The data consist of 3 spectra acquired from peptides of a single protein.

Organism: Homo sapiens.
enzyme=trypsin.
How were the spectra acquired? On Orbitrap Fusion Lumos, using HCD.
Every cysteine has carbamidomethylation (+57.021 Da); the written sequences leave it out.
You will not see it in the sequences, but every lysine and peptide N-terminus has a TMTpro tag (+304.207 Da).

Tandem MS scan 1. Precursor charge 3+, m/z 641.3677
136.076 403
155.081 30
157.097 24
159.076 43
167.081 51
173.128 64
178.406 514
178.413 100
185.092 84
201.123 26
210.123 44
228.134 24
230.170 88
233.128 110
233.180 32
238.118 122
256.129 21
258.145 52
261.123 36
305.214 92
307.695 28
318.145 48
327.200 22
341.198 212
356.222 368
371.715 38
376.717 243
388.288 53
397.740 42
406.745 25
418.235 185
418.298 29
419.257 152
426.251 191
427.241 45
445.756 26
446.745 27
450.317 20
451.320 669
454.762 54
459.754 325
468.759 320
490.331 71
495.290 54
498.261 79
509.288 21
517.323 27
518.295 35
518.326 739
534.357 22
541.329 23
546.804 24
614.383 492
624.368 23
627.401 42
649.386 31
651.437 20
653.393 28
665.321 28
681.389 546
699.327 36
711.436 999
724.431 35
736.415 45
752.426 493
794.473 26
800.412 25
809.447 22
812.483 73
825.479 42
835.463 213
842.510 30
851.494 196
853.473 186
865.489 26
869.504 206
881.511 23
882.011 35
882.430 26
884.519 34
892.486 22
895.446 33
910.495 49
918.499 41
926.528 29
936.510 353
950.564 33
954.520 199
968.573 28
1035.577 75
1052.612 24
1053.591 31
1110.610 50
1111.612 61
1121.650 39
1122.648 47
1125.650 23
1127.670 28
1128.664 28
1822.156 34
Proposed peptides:
#1 NVYATTVGTPYK, probability 99%
Matched peaks: imm Y at 136.08, internal VG at 157.10, internal GT at 159.08, internal TV-CO at 173.13, internal TV at 201.12, internal PY-CO at 233.13, internal GTP-H2O at 238.12, internal GTP at 256.13, internal TVG at 258.15, internal PY at 261.12, intact tag at 305.21, y2 2+ at 307.70, y3 2+ at 356.22, y4-H2O 2+ at 397.74, y4 2+ at 406.75, b1 at 419.26, y5-H2O 2+ at 426.25, y1 at 451.32, a2 at 490.33, b2 at 518.33, y2 at 614.38, a3 at 653.39, b3 at 681.39, y3 at 711.44, a4 at 724.43, b4 at 752.43, y4-H2O at 794.47, y4 at 812.48, a5 at 825.48, b5-H2O at 835.46, y5-H2O at 851.49, b5 at 853.47, y5 at 869.50, a6 at 926.53, b6-H2O at 936.51, y6-H2O at 950.56, b6 at 954.52, y6 at 968.57, b7-H2O at 1035.58, b7 at 1053.59, b8 at 1110.61, b8 13C at 1111.61

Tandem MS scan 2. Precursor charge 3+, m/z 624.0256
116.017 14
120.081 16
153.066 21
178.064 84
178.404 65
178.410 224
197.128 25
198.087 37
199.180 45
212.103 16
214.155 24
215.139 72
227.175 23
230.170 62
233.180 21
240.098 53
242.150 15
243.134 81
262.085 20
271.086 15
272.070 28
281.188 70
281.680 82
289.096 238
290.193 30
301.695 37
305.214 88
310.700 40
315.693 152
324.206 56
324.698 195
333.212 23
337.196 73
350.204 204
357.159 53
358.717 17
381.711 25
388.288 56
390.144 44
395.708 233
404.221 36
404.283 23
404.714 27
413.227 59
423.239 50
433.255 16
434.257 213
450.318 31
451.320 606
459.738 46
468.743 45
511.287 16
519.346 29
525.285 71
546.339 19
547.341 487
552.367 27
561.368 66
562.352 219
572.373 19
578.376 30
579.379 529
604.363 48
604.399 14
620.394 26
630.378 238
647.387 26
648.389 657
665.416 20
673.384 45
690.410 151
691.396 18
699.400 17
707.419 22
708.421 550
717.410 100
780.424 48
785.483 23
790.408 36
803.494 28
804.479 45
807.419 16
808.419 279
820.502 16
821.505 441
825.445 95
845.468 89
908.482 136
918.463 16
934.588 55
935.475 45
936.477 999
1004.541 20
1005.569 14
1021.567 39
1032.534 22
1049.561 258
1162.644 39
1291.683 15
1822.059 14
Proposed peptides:
#1 ELTCQILEQK, probability 99%
Matched peaks: internal LT-H2O at 197.13, internal IL-CO at 199.18, internal QI-CO at 214.16, internal LT at 215.14, internal IL at 227.18, internal QI at 242.15, internal LE at 243.13, internal TC at 262.09, y2-NH3 2+ at 281.68, internal CQ at 289.10, y2 2+ at 290.19, intact tag at 305.21, internal TCQ at 390.14, b1 at 434.26, y1 at 451.32, a2 at 519.35, b2 at 547.34, y2-H2O at 561.37, y2-NH3 at 562.35, y2 at 579.38, a3 at 620.39, b3-H2O at 630.38, b3 at 648.39, y3-H2O at 690.41, y3-NH3 at 691.40, y3 at 708.42, a4 at 780.42, b4-H2O at 790.41, y4-H2O at 803.49, y4-NH3 at 804.48, b4 at 808.42, y4 at 821.51, a5 at 908.48, b5-H2O at 918.46, y5 at 934.59, b5 at 936.48, a6 at 1021.57, b6-NH3 at 1032.53, b6 at 1049.56, b7 at 1162.64, b8 at 1291.68

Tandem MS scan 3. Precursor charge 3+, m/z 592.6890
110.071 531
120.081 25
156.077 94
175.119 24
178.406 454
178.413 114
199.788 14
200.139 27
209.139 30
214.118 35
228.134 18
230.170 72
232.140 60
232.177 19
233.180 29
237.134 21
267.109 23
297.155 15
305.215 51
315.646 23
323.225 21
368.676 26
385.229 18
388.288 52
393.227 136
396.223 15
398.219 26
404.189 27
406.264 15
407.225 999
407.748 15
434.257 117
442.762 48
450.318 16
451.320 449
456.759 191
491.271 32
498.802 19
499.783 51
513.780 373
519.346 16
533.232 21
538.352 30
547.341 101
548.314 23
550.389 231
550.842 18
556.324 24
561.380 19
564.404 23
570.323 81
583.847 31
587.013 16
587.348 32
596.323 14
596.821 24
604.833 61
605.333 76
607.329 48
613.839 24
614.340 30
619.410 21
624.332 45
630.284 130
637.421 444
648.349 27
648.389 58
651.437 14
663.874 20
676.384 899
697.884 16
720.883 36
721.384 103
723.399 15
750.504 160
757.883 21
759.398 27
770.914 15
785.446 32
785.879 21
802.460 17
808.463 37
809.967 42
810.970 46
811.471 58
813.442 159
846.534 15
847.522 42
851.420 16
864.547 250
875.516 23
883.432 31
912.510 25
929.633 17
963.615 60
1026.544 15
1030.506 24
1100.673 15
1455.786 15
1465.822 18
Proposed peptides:
#1 ELEHVNLSVK, probability 99%
Matched peaks: imm H at 110.07, internal NL-CO at 200.14, internal HV-CO at 209.14, internal VN at 214.12, internal NL at 228.13, internal HV at 237.13, internal EH at 267.11, intact tag at 305.22, b4-H2O 2+ at 398.22, a1 at 406.26, b4 2+ at 407.23, b1 at 434.26, y1 at 451.32, b5 2+ at 456.76, b6 2+ at 513.78, a2 at 519.35, b2 at 547.34, y2 at 550.39, y7 2+ at 550.84, b7 2+ at 570.32, p-NH3 3+ at 587.01, p-NH3 3+ 13C at 587.35, b8-H2O 2+ at 604.83, b8-H2O 2+ 13C at 605.33, b8 2+ at 613.84, b8 2+ 13C at 614.34, y3-H2O at 619.41, y3 at 637.42, a3 at 648.39, b3 at 676.38, y4 at 750.50, a4 at 785.45, b4 at 813.44, y5-H2O at 846.53, y5-NH3 at 847.52, y5 at 864.55, b5 at 912.51, y6 at 963.62, b6 at 1026.54, y7 at 1100.67

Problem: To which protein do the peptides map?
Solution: Golgin subfamily A member 4 (GOLGA4, Q13439).